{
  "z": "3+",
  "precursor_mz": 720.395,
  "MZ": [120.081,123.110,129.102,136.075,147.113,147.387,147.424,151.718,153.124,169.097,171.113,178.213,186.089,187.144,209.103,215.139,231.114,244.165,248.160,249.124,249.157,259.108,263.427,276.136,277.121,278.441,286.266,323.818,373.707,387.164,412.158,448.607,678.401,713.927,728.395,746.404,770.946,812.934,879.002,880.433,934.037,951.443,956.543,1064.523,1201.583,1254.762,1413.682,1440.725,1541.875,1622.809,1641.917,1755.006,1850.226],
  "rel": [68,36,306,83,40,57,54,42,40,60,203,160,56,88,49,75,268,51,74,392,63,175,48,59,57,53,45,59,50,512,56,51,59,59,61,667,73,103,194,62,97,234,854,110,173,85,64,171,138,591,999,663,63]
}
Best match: EFQLTNATGLKPIPSKGETK (prob. 99%)
Elemental formula: C96H159N25O31
Bond coverage: 11 of 19
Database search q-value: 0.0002
Protein match: Nucleolar protein 6 (LOC113493779, A0A7E5VH03)
Residues: 1069-1088
Species: Trichoplusia ni
Observed mass: 2158.163 Da
Residues whose order the peaks leave open: E1-F2, G9-K11, P12-I13, P14-E18
Peaks accounted for: 147.113 y1, 248.160 y2, 746.404 y7, 373.707 y7++, 956.543 y9, 1254.762 y12, 678.401 y13++, 713.927 y14++, 770.946 y15++, 1641.917 y16, 1755.006 y17, 277.121 b2, 129.102 y1-H2O, 209.103 y4-NH3++, 728.395 y7-H2O, 259.108 b2-H2O, 387.164 b3-H2O, 249.124 a2, 171.113 internal-GL, 186.089 internal-NA, 187.144 internal-LT-CO, 215.139 internal-LT, 276.136 internal-FQ, 120.081 Imm-F

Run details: The study's record names Spodoptera frugiperda and Trichoplusia ni. Sample details: strain: High Five; material: cells; extract: tryptic peptides, high pH reversed-phase prefractionated; method: MaxQuant Andromeda peak list, HCD FTMS. Protease used: trypsin. Multiply charged fragments may be listed at their singly charged m/z, since the data were charge-deconvoluted.